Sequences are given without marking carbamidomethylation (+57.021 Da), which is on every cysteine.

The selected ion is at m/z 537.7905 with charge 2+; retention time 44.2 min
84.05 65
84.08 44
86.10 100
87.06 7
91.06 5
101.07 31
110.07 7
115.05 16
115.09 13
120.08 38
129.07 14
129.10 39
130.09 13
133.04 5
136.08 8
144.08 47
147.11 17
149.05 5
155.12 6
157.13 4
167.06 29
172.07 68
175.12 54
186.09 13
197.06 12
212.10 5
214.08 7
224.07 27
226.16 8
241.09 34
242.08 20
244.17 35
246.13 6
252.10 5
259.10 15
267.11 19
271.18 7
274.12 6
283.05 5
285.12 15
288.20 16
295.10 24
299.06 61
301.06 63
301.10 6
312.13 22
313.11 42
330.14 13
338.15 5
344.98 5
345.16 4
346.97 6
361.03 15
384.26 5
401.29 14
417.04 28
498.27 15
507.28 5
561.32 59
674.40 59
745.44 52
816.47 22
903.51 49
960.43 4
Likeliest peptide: [Carbamyl]-QSAALCLLR
Probability correct: 0.99
Modifications: carbamylation on the N-terminus
Elemental formula: C44H79N15O14S
Calculated monoisotopic mass: 1073.5652 Da
Error: +1.2 ppm
Cleavages seen: 8 of 8
Observed mass: 1073.566 Da
Peaks accounted for:
84.05 65 imm Q-NH3
84.08 44 ?
86.10 100 imm L/I
87.06 7 ?
91.06 5 ?
101.07 31 imm Q
110.07 7 ?
115.05 16 ?
115.09 13 ?
120.08 38 ?
129.07 14 ?
129.10 39 ?
130.09 13 ?
133.04 5 imm C(cam)
136.08 8 ?
144.08 47 a(1)
147.11 17 ?
149.05 5 ?
155.12 6 ?
157.13 4 ?
167.06 29 ?
172.07 68 b(1)
175.12 54 y(1)
186.09 13 ?
197.06 12 ?
212.10 5 ?
214.08 7 ?
224.07 27 ?
226.16 8 ?
241.09 34 b(2)-H2O
242.08 20 b(2)-NH3
244.17 35 ?
246.13 6 int(LC-CO)
252.10 5 ?
259.10 15 b(2)
267.11 19 ?
271.18 7 y(2)-NH3
274.12 6 int(LC)
283.05 5 ?
285.12 15 ?
288.20 16 y(2)
295.10 24 ?
299.06 61 ?
301.06 63 ?
301.10 6 ?
312.13 22 b(3)-H2O
313.11 42 b(3)-NH3
330.14 13 b(3)
338.15 5 ?
344.98 5 ?
345.16 4 int(ALC)
346.97 6 ?
361.03 15 ?
384.26 5 y(3)-NH3
401.29 14 y(3)
417.04 28 ?
498.27 15 ?
507.28 5 ?
561.32 59 y(4)
674.40 59 y(5)
745.44 52 y(6)
816.47 22 y(7)
903.51 49 y(8)
960.43 4 ?

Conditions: The specimen is from Homo sapiens. The proteins were cleaved with trypsin. These are HCD spectra.